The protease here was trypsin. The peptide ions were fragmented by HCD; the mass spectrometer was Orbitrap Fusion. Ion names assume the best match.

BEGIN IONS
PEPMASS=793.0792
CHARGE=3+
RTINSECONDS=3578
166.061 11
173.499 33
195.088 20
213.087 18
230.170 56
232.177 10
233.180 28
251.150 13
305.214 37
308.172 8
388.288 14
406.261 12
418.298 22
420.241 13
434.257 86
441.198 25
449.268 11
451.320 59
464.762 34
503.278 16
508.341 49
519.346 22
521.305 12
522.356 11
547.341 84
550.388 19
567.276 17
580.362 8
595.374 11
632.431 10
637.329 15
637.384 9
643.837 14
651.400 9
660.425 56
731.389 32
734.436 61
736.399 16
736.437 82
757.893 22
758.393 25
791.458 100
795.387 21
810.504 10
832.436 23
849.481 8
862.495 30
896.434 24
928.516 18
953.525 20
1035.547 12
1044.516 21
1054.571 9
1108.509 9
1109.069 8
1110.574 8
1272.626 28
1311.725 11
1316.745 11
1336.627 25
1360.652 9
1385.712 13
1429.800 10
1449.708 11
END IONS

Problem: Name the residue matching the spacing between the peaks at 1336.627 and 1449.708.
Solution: gap=113.081; residue=leucine or isoleucine (L/I); residue mass=113.084

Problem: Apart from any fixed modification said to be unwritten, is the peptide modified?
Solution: Yes, the following: a TMTpro tag on the N-terminus, oxidation on M1 and a TMTpro tag on K16.

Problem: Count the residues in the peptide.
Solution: Number of residues: 16.

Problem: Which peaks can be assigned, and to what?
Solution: 305.214 = cleaved tag, 308.172 = internal-IHG, 441.198 = internal-PDID, 451.320 = y1, 464.762 = y6++, 503.278 = b2-CH4SO, 508.341 = y2, 521.305 = y7++, 567.276 = b2, 637.384 = y3, 731.389 = b4-CH4SO, 734.436 = y4, 791.458 = y5, 795.387 = b4, 832.436 = b5-CH4SO, 896.434 = b5, 928.516 = y6, 1044.516 = b7-CH4SO, 1108.509 = b7, 1272.626 = b9-CH4SO, 1336.627 = b9, 1385.712 = b10-CH4SO, 1449.708 = b10

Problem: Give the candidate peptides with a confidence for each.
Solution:
1) [TMTpro]-M[Oxidation]DIDTPDIDIHGPEGK[TMTpro]	near certain

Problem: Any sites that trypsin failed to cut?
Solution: Zero missed sites.

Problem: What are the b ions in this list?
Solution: b2, b4, b5, b7, b9 and b10.

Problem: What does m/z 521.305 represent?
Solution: At m/z 521.305: y7++, corresponding to the last 7 residues (IHGPEGK), charge 2+.

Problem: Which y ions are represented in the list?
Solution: y1, y2, y3, y4, y5, y6 and y7.